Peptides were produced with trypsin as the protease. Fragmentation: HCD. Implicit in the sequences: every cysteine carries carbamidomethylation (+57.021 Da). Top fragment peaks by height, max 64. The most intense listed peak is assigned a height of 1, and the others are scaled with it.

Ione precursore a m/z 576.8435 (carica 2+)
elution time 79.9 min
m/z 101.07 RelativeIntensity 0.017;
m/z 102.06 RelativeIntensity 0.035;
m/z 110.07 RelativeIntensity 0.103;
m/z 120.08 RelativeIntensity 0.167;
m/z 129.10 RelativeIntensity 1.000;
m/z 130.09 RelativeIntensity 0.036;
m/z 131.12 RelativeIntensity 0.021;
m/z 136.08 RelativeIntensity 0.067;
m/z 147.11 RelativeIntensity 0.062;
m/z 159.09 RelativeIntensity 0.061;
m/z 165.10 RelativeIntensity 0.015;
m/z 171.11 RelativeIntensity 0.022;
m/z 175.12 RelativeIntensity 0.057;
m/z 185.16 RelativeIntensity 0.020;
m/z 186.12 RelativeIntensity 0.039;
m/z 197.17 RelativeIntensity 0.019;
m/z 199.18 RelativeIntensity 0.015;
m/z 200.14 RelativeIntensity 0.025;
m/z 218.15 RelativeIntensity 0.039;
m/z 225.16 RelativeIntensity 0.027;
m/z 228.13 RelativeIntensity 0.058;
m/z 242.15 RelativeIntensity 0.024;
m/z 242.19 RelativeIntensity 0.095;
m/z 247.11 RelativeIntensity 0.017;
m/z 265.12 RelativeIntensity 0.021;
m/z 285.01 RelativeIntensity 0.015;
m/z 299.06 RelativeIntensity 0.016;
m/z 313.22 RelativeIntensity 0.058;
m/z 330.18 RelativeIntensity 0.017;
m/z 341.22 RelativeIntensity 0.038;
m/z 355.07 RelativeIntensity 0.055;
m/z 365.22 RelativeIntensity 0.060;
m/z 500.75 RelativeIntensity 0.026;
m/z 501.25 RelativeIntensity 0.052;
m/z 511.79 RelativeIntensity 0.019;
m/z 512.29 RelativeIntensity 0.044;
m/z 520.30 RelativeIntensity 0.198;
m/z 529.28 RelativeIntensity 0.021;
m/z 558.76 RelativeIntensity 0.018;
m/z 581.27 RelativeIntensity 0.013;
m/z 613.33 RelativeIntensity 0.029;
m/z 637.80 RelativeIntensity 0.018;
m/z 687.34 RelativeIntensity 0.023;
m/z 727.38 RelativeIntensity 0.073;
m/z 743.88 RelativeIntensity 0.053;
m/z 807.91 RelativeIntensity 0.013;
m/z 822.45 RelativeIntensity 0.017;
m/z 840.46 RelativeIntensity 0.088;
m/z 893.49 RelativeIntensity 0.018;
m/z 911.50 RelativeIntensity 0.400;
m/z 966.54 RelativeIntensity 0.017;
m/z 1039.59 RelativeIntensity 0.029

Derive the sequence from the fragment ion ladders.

Converting the precursor at m/z 576.8435 (2+) to neutral mass gives 1151.672 Da.

The y series goes from the C-terminus, and its starting value is water plus a proton (19.018):
y1 147.11: +128.09 = K
y2 218.15: +71.04 = A
y3 365.22: +147.07 = F
y4 512.29: +147.07 = F
y5 613.33: +101.04 = T
y6 727.38: +114.05 = N
y7 840.46: +113.08 = L/I
y8 911.50: +71.04 = A
y9 1039.59: +128.09 = K
Going from the last y ion to the whole peptide (MH+): 113.09 = L/I

Starting from a proton (1.007), the b series reads from the N-terminus:
b2 242.19: +241.18 = possibly K + L/I
b3 313.22: +71.03 = A

This spectrum was matched to IKAINTFFAK, which has a computed mass of 1151.670 Da. The masses do not tell L from I, so that choice is not read from the ladders.

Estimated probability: 99%
Fragment matches: 129.10 y1-H2O, 911.50 y8, 520.30 y9++, 120.08 immonium F, 242.19 b2, 840.46 y7, 727.38 y6, 147.11 y1, 365.22 y3, 228.13 int(IN), 313.22 b3, 512.29 y4, 218.15 y2, 130.09 y1-NH3, 613.33 y5, 1039.59 y9, 225.16 b2-NH3, 200.14 y2-H2O, 511.79 y9-NH3++, 893.49 y8-H2O, 822.45 y7-H2O